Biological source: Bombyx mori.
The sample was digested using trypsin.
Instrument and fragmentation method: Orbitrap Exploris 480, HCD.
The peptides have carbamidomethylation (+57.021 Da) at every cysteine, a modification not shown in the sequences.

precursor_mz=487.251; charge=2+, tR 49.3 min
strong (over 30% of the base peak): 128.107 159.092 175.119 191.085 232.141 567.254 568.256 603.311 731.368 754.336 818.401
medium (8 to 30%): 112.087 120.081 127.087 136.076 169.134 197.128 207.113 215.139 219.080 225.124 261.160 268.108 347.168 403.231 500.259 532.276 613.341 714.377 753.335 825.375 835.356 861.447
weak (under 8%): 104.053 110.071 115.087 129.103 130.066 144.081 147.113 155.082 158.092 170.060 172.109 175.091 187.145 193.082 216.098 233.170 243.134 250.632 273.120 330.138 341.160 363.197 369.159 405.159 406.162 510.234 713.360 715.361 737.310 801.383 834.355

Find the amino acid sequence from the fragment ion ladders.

The precursor ion (m/z 487.251, charge 2+) has a neutral mass of 972.487 Da.

y series from the C-terminal end, starting value H2O + H+ (19.018):
y1 175.119: +156.101 = R
y3 403.231: +228.112 = a gap, perhaps D + L/I, or E + V, or M + P
y4 532.276: +129.045 = E
y5 603.311: +71.035 = A
y6 731.368: +128.057 = Q
y7 818.401: +87.033 = S
From the end of the y ladder to the whole peptide (MH+): 155.09 = L/I with the terminal +42.01

Putting the steps together: (ac)-LSQAE(228.112 Da)R. This is not a full sequence. Any L could be I.

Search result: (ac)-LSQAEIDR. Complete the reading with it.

- ID: calculated 228.111, observed 228.112
The whole peptide comes to 972.488 Da, against 972.487 measured.

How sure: strong, 85%
Peak identities:
  175.119 y(1)
  403.231 y(3)
  532.276 y(4)
  603.311 y(5)
  731.368 y(6)
  818.401 y(7)
  243.134 b(2)
  158.092 y(1)-NH3
  273.120 y(2)-NH3
  713.360 y(6)-H2O
  225.124 b(2)-H2O
  128.107 a(1)
  215.139 a(2)
  112.087 immonium R-NH3